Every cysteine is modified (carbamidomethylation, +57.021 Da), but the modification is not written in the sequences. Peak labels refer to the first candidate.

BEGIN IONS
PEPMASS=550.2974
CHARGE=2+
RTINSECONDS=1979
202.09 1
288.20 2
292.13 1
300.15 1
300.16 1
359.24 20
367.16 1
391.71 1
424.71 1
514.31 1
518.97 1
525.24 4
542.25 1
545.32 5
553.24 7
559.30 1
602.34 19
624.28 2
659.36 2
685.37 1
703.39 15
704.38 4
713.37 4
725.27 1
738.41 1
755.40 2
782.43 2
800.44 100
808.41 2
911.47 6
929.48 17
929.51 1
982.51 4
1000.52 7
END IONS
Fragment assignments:
m/z 288.20: y2 +LR
m/z 359.24: y3 +A
m/z 545.32: y4 +W
m/z 602.34: y5 +G
m/z 703.39: y6 +T
m/z 800.44: y7 +P
m/z 929.48: y8 +E
m/z 1000.52: y9 +A
m/z 300.16: b3 +VAE
m/z 685.37: y6-18
m/z 782.43: y7-18
m/z 911.47: y8-18
m/z 982.51: y9-18
Peptide call: VAEPTGWALR
P(correct): 99%
Formula: C50H78N14O14
Bonds covered: 8 of 9
Protein: DUF2125 domain-containing protein (CCNA_02304, A0A0H3CBR5)
Neutral mass: 1098.580 Da
Residues the ladder does not order: L9-R10

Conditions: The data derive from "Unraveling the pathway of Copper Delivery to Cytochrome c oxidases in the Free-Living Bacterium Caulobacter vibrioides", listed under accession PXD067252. Sample: Caulobacter vibrioides NA1000. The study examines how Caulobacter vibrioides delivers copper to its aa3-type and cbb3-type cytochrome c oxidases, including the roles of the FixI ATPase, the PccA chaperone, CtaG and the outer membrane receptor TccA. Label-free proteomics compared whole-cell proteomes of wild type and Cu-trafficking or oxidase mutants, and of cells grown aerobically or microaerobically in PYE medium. The sample: strain: NA1000; material: whole cells. Cleaved with trypsin. Instrument for these spectra: timsTOF Pro.